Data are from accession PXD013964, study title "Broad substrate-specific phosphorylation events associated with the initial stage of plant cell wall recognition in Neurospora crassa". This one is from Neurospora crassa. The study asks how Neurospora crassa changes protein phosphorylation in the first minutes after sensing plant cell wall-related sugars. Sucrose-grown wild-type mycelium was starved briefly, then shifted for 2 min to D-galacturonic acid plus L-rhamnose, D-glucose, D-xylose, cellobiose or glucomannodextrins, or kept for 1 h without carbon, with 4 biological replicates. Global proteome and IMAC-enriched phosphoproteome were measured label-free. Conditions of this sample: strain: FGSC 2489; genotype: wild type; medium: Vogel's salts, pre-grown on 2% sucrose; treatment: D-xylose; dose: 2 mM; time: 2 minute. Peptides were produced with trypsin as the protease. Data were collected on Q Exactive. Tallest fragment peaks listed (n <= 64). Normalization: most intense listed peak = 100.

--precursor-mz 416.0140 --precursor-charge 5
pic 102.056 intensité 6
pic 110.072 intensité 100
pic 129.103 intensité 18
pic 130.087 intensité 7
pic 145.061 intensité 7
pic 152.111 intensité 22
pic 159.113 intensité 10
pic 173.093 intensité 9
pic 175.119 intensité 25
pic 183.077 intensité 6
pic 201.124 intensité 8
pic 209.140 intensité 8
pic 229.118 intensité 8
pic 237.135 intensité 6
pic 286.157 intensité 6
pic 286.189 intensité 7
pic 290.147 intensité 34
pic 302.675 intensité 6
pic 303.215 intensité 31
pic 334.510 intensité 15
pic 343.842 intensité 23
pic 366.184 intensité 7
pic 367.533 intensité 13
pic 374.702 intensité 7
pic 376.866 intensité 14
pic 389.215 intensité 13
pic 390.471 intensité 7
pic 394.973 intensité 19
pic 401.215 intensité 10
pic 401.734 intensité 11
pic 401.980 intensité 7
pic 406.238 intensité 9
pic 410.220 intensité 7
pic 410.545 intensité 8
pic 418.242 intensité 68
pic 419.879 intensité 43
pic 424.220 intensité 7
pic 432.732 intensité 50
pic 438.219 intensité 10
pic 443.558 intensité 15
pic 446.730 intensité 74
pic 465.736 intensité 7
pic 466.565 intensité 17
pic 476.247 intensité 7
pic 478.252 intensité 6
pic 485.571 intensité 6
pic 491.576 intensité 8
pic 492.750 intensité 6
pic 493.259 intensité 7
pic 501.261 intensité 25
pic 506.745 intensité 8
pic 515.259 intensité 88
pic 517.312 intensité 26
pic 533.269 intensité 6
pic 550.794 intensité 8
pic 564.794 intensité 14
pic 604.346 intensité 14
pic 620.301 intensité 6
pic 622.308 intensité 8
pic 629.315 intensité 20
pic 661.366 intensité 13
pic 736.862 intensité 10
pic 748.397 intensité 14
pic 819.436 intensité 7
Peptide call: NRGSRPSHHVEASGSVDRK [99%]
Mods: none
Calculated monoisotopic mass: 2075.0369 Da
Share of listed intensity explained: 68%
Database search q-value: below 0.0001
Organism: Neurospora crassa
Precursor neutral mass: 2075.034 Da
Order taken from the database: N1-R5, P6-H8, R18-K19
Fragment annotation:
pic 102.056 intensité 6 imm(E)
pic 110.072 intensité 100 imm(H)
pic 129.103 intensité 18 y1-H2O
pic 130.087 intensité 7 y1-NH3
pic 145.061 intensité 7 GS internal
pic 152.111 intensité 22 y2^2
pic 159.113 intensité 10 ?
pic 173.093 intensité 9 ?
pic 175.119 intensité 25 ?
pic 183.077 intensité 6 ?
pic 201.124 intensité 8 VE-CO internal
pic 209.140 intensité 8 HV-CO internal
pic 229.118 intensité 8 VE internal
pic 237.135 intensité 6 HV internal
pic 286.157 intensité 6 b5^2
pic 286.189 intensité 7 y2-NH3
pic 290.147 intensité 34 ?
pic 302.675 intensité 6 y5^2
pic 303.215 intensité 31 y2
pic 334.510 intensité 15 ?
pic 343.842 intensité 23 b9^3
pic 366.184 intensité 7 ?
pic 367.533 intensité 13 ?
pic 374.702 intensité 7 y7^2
pic 376.866 intensité 14 b10^3
pic 389.215 intensité 13 ?
pic 390.471 intensité 7 ?
pic 394.973 intensité 19 ?
pic 401.215 intensité 10 y3-NH3
pic 401.734 intensité 11 ?
pic 401.980 intensité 7 ?
pic 406.238 intensité 9 ?
pic 410.220 intensité 7 y8^2
pic 410.545 intensité 8 ?
pic 418.242 intensité 68 y3
pic 419.879 intensité 43 b11^3
pic 424.220 intensité 7 ?
pic 432.732 intensité 50 ?
pic 438.219 intensité 10 b8-NH3^2
pic 443.558 intensité 15 b12^3
pic 446.730 intensité 74 b8^2
pic 465.736 intensité 7 y9-H2O^2
pic 466.565 intensité 17 ?
pic 476.247 intensité 7 ?
pic 478.252 intensité 6 RPSH internal
pic 485.571 intensité 6 ?
pic 491.576 intensité 8 b14^3
pic 492.750 intensité 6 ?
pic 493.259 intensité 7 ?
pic 501.261 intensité 25 ?
pic 506.745 intensité 8 b9-NH3^2
pic 515.259 intensité 88 b9^2
pic 517.312 intensité 26 y4
pic 533.269 intensité 6 ?
pic 550.794 intensité 8 ?
pic 564.794 intensité 14 b10^2
pic 604.346 intensité 14 y5
pic 620.301 intensité 6 ?
pic 622.308 intensité 8 ?
pic 629.315 intensité 20 b11^2
pic 661.366 intensité 13 y6
pic 736.862 intensité 10 b14^2
pic 748.397 intensité 14 y7
pic 819.436 intensité 7 y8